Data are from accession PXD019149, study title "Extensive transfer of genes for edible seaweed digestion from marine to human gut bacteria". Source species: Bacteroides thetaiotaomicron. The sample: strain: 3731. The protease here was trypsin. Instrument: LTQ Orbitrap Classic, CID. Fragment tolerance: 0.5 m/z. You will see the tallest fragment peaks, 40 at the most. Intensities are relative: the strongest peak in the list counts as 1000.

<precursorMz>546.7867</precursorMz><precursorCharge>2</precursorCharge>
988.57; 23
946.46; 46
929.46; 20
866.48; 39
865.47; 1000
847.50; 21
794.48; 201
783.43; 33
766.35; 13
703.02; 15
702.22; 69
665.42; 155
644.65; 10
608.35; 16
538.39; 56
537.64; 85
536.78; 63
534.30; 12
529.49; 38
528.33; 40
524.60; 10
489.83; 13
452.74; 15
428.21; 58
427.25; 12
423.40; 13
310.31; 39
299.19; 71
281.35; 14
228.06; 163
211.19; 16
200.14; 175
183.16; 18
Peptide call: NIAEGANLYK
Est. probability: 0.99
Modifications: none; Elemental formula: C48H77N13O16; Precursor error: -2.1 ppm; Intensity explained: 83%; Bonds covered: 5 of 9; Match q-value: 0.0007; Observed mass: 1091.559 Da
Labelled peaks:
988.57; 23 = unknown
946.46; 46 = b9
929.46; 20 = b9-NH3
866.48; 39 = y8 iso1
865.47; 1000 = y8
847.50; 21 = y8-H2O
794.48; 201 = y7
783.43; 33 = b8
766.35; 13 = unknown
703.02; 15 = unknown
702.22; 69 = unknown
665.42; 155 = y6
644.65; 10 = unknown
608.35; 16 = unknown
538.39; 56 = unknown
537.64; 85 = p-H2O 2+
536.78; 63 = unknown
534.30; 12 = unknown
529.49; 38 = unknown
528.33; 40 = a6
524.60; 10 = unknown
489.83; 13 = unknown
452.74; 15 = unknown
428.21; 58 = b4
427.25; 12 = unknown
423.40; 13 = unknown
310.31; 39 = y2
299.19; 71 = b3
281.35; 14 = unknown
228.06; 163 = b2
211.19; 16 = unknown
200.14; 175 = a2
183.16; 18 = unknown